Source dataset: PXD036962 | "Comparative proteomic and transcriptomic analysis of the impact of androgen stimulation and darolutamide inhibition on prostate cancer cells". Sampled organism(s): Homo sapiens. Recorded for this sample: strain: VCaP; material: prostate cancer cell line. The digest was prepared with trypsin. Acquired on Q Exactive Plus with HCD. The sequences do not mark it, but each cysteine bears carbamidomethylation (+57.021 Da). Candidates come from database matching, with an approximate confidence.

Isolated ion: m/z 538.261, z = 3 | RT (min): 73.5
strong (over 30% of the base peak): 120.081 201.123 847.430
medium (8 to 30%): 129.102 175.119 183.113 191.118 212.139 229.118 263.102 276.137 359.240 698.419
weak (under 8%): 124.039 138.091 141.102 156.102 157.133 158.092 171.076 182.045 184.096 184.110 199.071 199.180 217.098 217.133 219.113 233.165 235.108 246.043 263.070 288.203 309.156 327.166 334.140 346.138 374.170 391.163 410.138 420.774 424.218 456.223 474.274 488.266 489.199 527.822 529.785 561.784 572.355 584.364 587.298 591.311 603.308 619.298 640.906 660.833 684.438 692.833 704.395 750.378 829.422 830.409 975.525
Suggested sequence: DLFDM(+15.99)KPFEDALR, confident
PTMs: oxidation on M5; Elemental formula: C72H109N17O23S; Calculated monoisotopic mass: 1611.7603 Da; Matched intensity: 69%; Species: Homo sapiens; Measured neutral mass: 1611.761 Da; Residues whose order the peaks leave open: D1-L2, E9-D10
Annotation:
120.081: imm F
158.092: y1-NH3
175.119: y1
201.123: a2
229.118: b2
235.108: FD-CO internal
263.070: DM(+15.99) internal
263.102: FD internal
276.137: M(+15.99)K internal
288.203: y2
359.240: y3
374.170: PFE internal
391.163: DM(+15.99)K internal
410.138: FDM(+15.99) internal
424.218: y7²⁺
488.266: y8²⁺
489.199: PFED internal
529.785: y9-CH4SO²⁺
561.784: y9²⁺
587.298: y10-CH4SO²⁺
603.308: y5
619.298: y10²⁺
660.833: y11-CH4SO²⁺
692.833: y11²⁺
750.378: y6
829.422: y7-H2O
830.409: y7-NH3
847.430: y7
975.525: y8